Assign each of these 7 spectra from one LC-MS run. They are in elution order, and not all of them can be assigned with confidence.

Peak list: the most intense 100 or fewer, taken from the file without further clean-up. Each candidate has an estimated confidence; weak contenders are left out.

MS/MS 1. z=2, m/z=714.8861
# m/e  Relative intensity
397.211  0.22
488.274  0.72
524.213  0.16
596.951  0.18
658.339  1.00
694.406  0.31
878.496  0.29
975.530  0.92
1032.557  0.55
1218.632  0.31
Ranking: {"LPDAGPPSPATHLR": 0.90}
Annotated peaks: 397.211 -> b4, 488.274 -> y9^2, 658.339 -> y13^2, 694.406 -> y6, 878.496 -> y8, 975.530 -> y9, 1032.557 -> y10, 1218.632 -> y12

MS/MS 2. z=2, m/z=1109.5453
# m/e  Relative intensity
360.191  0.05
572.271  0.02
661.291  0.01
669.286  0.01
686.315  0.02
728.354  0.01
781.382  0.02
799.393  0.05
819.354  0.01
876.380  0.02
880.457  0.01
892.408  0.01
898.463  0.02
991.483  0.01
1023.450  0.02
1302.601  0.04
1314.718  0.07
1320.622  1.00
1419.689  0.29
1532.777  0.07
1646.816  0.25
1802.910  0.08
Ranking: {"AADSAGVNIVPISFGSAGEDGQR": 0.90}
Annotated peaks: 572.271 -> b7, 661.291 -> y6, 669.286 -> b8-NH3, 686.315 -> b8, 781.382 -> b9-H2O, 799.393 -> b9, 819.354 -> y8, 876.380 -> y9, 880.457 -> b10-H2O, 898.463 -> b10, 1023.450 -> y10, 1302.601 -> y13-H2O, 1320.622 -> y13, 1419.689 -> y14, 1532.777 -> y15, 1646.816 -> y16, 1802.910 -> y18

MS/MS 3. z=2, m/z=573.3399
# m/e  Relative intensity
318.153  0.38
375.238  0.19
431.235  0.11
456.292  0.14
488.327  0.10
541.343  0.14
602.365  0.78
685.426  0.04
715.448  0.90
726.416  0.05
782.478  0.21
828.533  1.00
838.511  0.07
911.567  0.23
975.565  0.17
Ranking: {"GLM(+15.99)LINISLR": 0.99}
Annotated peaks: 318.153 -> b3, 375.238 -> y3, 431.235 -> b4, 488.327 -> y4, 541.343 -> precursor-CH4SO^2, 602.365 -> y5, 715.448 -> y6, 828.533 -> y7, 911.567 -> y8-CH4SO, 975.565 -> y8

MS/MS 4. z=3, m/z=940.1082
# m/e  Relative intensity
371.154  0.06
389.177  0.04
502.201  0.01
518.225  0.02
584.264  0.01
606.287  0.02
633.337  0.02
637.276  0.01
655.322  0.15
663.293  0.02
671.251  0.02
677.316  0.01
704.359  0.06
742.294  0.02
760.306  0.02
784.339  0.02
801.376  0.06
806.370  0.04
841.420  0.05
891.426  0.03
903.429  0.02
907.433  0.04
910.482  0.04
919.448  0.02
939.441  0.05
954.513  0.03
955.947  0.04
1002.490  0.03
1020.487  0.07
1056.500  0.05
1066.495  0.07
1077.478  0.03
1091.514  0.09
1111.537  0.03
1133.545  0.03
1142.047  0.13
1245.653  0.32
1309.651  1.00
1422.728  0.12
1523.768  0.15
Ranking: {"SDVSFTAAEEEETLPEELHAELM(+15.99)PK": 0.99}
Annotated peaks: 371.154 -> b4-H2O, 518.225 -> b5-H2O, 606.287 -> PEELH internal, 633.337 -> y5, 637.276 -> b6, 655.322 -> y11^2, 704.359 -> y6, 841.420 -> y7, 891.426 -> y15^2, 954.513 -> y8, 955.947 -> y16^2, 1020.487 -> y17^2, 1091.514 -> y19^2, 1133.545 -> y20-NH3^2, 1142.047 -> y20^2, 1309.651 -> y11, 1422.728 -> y12, 1523.768 -> y13

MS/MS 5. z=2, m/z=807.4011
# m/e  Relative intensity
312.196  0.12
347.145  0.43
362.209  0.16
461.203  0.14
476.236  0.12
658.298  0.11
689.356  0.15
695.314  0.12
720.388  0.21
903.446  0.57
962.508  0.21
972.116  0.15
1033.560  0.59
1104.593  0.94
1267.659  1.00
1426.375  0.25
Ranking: {"M(+15.99)TNFASKNKAAQMR": 0.40, "MTNFASKNKAAQM(+15.99)R": 0.20}
Positional isomers that this scan does not fully resolve.
Annotated peaks for the leading candidate: 1033.560 -> y9, 1104.593 -> y10

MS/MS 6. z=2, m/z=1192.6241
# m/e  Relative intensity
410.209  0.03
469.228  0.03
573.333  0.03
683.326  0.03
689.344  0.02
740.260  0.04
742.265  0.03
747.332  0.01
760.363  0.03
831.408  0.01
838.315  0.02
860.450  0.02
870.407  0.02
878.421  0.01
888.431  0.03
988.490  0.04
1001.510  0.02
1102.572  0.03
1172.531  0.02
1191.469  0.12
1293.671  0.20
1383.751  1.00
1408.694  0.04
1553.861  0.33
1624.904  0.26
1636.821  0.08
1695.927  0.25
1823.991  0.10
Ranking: {"NIDFAQAAGLPLAIETADEGLVR": 0.90}
Annotated peaks: 573.333 -> y5, 760.363 -> b7, 831.408 -> b8, 860.450 -> y8, 870.407 -> b9-H2O, 888.431 -> b9, 1001.510 -> b10, 1102.572 -> y10, 1383.751 -> y13, 1553.861 -> y15, 1624.904 -> y16, 1695.927 -> y17, 1823.991 -> y18

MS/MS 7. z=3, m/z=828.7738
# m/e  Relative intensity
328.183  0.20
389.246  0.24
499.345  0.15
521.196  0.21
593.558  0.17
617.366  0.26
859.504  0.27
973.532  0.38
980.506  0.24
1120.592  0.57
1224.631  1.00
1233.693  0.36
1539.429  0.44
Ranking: {"FVETFASSTPALLFNLELDTLR": 0.90}
Annotated peaks: 389.246 -> y3, 617.366 -> y5, 859.504 -> y7, 973.532 -> y8, 1120.592 -> y9, 1233.693 -> y10

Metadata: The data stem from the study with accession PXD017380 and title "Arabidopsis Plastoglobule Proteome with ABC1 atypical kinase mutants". The sample material stems from Arabidopsis thaliana. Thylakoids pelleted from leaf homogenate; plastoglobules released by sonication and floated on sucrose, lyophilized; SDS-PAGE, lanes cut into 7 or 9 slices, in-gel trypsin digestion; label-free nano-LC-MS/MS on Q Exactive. Sample details: strain: Col-0; time: 2.5 weeks growth; medium: soil, 16 hour photoperiod. Cleavage enzyme: trypsin. Instrument: Q Exactive.